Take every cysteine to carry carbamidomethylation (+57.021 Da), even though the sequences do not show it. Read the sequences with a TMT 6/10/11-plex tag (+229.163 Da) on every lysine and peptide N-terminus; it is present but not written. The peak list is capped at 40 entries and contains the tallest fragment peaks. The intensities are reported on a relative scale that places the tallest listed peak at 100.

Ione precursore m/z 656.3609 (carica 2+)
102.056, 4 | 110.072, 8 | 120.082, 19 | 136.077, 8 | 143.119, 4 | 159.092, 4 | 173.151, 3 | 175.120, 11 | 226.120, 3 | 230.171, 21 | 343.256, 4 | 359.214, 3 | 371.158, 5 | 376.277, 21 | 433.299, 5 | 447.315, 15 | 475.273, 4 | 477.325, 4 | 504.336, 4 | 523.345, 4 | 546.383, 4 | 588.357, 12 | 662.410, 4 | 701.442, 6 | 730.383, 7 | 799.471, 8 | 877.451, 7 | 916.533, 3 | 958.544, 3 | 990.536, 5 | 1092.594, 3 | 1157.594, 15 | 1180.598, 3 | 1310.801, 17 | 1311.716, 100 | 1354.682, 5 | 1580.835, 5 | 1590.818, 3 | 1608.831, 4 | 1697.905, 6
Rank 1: EIEEFLFR
Confidence: 90%
Lower-ranked matches: none
Modifications: only the fixed ones
Theoretical neutral mass: 1310.7073 Da
Cleavages seen: 5 of 7
Residues whose order the peaks leave open: I2-E4
What each peak is:
102.056, 4 [immonium E] | 110.072, 8 [?] | 120.082, 19 [immonium F] | 136.077, 8 [?] | 143.119, 4 [?] | 159.092, 4 [?] | 173.151, 3 [?] | 175.120, 11 [y1] | 226.120, 3 [?] | 230.171, 21 [whole tag] | 343.256, 4 [?] | 359.214, 3 [b1] | 371.158, 5 [?] | 376.277, 21 [?] | 433.299, 5 [?] | 447.315, 15 [?] | 475.273, 4 [?] | 477.325, 4 [?] | 504.336, 4 [?] | 523.345, 4 [?] | 546.383, 4 [?] | 588.357, 12 [?] | 662.410, 4 [?] | 701.442, 6 [?] | 730.383, 7 [b4] | 799.471, 8 [?] | 877.451, 7 [b5] | 916.533, 3 [?] | 958.544, 3 [?] | 990.536, 5 [b6] | 1092.594, 3 [?] | 1157.594, 15 [?] | 1180.598, 3 [?] | 1310.801, 17 [?] | 1311.716, 100 [precursor] | 1354.682, 5 [?] | 1580.835, 5 [?] | 1590.818, 3 [?] | 1608.831, 4 [?] | 1697.905, 6 [?]

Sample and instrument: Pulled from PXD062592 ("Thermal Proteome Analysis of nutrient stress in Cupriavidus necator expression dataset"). Sample origin: Cupriavidus necator H16. Digest: trypsin. Mass spectrometer: Q Exactive. Where isotope peaks gave a fragment's charge, it was converted to its singly charged m/z.